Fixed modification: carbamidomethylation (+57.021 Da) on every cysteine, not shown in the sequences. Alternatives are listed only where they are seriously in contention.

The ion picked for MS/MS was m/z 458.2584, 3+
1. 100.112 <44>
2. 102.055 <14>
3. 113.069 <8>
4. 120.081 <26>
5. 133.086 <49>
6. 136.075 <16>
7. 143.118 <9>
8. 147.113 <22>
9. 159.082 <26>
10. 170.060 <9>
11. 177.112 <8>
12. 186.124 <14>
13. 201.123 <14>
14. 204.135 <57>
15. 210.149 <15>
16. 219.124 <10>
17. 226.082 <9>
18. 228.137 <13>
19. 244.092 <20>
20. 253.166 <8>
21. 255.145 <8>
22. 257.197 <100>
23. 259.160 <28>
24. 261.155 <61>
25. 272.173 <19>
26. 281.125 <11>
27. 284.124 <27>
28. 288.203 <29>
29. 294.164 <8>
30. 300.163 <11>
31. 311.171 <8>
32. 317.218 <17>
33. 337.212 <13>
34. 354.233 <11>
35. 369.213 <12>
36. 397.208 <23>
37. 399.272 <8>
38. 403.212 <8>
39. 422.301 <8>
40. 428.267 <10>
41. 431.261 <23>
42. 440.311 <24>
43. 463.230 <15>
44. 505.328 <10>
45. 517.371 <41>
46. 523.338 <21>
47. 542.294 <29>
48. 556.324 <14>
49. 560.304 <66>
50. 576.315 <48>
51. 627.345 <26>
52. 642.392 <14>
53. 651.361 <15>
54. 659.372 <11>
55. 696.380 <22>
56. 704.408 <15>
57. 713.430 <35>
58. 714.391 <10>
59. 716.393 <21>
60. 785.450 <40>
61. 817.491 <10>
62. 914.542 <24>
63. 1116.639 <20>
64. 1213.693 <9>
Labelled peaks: 560.304 y5; 204.135 y2; 576.315 b11-H2O 2+; 542.294 y5-H2O; 431.261 y4; 696.380 b7-H2O; 147.113 y1; 716.393 y7; 317.218 y3; 556.324 b5; 186.124 y2-H2O; 102.055 immonium E; 659.372 y6; 714.391 b7; 428.267 b3
Best match: KWIAGTGVENIGK
Match confidence: almost certain, 99%
Other candidates: -
Modified residues: none; Molecular formula: C62H101N17O18; Calculated monoisotopic mass: 1371.7510 Da; Share of listed intensity explained: 28%; Cleavages seen: 9 of 12; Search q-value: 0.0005; Protein match: Ribulose bisphosphate carboxylase/oxygenase activase, chloroplastic (LOC112286590, A9TBP0); Residues: 359-371; Order not shown by the fragments: K1-I3, A4-G5
Likely also present: SAPGEIIKPGQFK (3+), giving 704.408 y6; 817.491 y7; 1116.639 y10; 1213.693 y11

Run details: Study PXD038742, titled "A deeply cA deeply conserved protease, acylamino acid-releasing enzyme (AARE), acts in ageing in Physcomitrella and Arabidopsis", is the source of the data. Recorded for this sample: organism: Physcomitrella patens. Proteins were cut into peptides with trypsin. Note that the instrument was Q Exactive.